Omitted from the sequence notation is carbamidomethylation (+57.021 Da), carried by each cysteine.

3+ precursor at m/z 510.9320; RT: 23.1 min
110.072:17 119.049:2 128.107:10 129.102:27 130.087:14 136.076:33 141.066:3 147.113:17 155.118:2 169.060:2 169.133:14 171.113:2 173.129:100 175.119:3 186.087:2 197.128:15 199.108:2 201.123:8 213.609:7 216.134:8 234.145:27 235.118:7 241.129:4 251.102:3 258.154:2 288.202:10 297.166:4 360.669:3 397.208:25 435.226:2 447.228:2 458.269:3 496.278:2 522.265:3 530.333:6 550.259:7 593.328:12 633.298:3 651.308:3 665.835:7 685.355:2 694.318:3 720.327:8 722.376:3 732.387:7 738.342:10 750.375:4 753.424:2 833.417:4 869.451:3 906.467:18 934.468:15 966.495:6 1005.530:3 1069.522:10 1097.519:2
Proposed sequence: TVTRYETSPVYSK
Probability: 99%
Modifications: none | Calculated monoisotopic mass: 1529.7726 Da | Cleavages seen: 8 of 12 | Observed mass: 1529.774 Da | Stretches of unproven order: T1-V2, T3-R4, Y5-E6, T7-S8
Peak annotations: y1-H2O = 129.102, y1-NH3 = 130.087, imm Y = 136.076, y1 = 147.113, int. PV-CO = 169.133, a2 = 173.129, int. PV = 197.128, y3^2 = 199.108, b2 = 201.123, y2-H2O = 216.134, y2 = 234.145, int. YS = 251.102, int. TR = 258.154, y5^2 = 297.166, y3 = 397.208, b4 = 458.269, y4 = 496.278, int. TRYE = 550.259, y5 = 593.328, y11^2 = 665.835, b6 = 750.375, b7-H2O = 833.417

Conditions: The origin of the sample is Hyphomicrobium sp. MC8b. Conditions of this sample: strain: MC8b; material: cells; medium: mineral minimal medium; time: exponential phase; genome: PRJEB40967. Proteolysis was carried out with trypsin. The spectra were recorded on Q Exactive HF.